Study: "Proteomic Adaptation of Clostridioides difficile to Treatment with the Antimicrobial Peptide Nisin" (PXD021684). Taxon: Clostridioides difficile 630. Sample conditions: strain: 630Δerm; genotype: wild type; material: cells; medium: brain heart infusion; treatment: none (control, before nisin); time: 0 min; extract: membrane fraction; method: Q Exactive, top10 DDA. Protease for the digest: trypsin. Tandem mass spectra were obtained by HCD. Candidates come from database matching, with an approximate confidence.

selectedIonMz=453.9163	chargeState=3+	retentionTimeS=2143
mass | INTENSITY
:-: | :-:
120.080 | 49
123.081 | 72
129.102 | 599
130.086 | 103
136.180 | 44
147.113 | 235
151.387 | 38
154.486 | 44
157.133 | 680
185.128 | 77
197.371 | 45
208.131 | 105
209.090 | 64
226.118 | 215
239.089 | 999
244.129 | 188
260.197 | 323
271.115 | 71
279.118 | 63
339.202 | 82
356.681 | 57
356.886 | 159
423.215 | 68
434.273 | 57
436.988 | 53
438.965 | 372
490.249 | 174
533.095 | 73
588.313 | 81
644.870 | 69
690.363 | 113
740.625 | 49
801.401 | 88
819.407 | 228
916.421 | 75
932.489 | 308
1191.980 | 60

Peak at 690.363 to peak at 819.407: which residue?
The interval measures 129.044 and matches glutamate (E), residue mass 129.043.

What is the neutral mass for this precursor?
Multiplying (m/z − 1.00728) by 3 gives a neutral mass of 1358.727 Da.

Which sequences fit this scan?
AIDKLESLDDIK (firm)

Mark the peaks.
129.102 y1-H2O | 130.086 y1-NH3 | 147.113 y1 | 157.133 a2 | 185.128 b2 | 260.197 y2 | 490.249 y4 | 588.313 y10++ | 690.363 y6 | 801.401 y7-H2O | 819.407 y7 | 932.489 y8

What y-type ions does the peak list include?
y1, y2, y4, y6, y7, y8 and y10.

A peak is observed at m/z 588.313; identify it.
Peak at m/z 588.313, assigned y10++: the last 10 residues (DKLESLDDIK), charge 2+.

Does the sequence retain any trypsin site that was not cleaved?
It contains 1, located after K4.

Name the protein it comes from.
Multidrug efflux pump (CD630_24070, Q181Y9), residues 231 to 242.